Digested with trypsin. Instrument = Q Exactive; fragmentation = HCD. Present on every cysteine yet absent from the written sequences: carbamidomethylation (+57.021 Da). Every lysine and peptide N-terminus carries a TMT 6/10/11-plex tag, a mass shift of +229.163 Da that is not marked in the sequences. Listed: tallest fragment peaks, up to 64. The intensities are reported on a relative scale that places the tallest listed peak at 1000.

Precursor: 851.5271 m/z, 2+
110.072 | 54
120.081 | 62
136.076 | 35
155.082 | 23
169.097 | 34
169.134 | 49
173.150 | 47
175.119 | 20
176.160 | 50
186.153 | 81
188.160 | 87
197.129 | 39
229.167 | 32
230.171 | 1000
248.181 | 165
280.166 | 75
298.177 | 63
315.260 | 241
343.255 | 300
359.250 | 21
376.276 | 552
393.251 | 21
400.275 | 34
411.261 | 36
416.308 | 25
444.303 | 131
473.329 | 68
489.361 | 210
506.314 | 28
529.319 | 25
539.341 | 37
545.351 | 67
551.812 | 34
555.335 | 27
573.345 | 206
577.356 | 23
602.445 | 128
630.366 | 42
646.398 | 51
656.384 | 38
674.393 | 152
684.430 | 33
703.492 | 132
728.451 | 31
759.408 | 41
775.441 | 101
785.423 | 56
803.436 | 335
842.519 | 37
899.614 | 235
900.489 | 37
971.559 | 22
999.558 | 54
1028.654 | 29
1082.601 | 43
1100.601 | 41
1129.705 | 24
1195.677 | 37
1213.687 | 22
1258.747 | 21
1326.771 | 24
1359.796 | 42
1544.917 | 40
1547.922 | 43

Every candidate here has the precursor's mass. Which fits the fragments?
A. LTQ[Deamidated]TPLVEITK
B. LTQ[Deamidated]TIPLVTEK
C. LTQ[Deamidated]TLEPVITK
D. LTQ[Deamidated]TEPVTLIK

D

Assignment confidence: 0.99
Labelled peaks:
169.134: int. PV-CO
197.129: int. PV
230.171: tag ion
280.166: int. PVT-H2O
298.177: int. PVT
315.260: a1
343.255: b1
359.250: y1-NH3
376.276: y1
411.261: int. PVTL
416.308: a2
444.303: b2
489.361: y2
506.314: y7-NH3(2+)
545.351: a3
555.335: b3-H2O
573.345: b3
602.445: y3
646.398: a4
656.384: b4-H2O
674.393: b4
703.492: y4
775.441: a5
785.423: b5-H2O
803.436: b5
842.519: precursor-H2O(2+)
899.614: y6
900.489: b6
971.559: a7
999.558: b7
1028.654: y7
1082.601: b8-H2O
1100.601: b8
1129.705: y8
1195.677: b9-H2O
1213.687: b9
1258.747: y9
1326.771: b10
1359.796: y10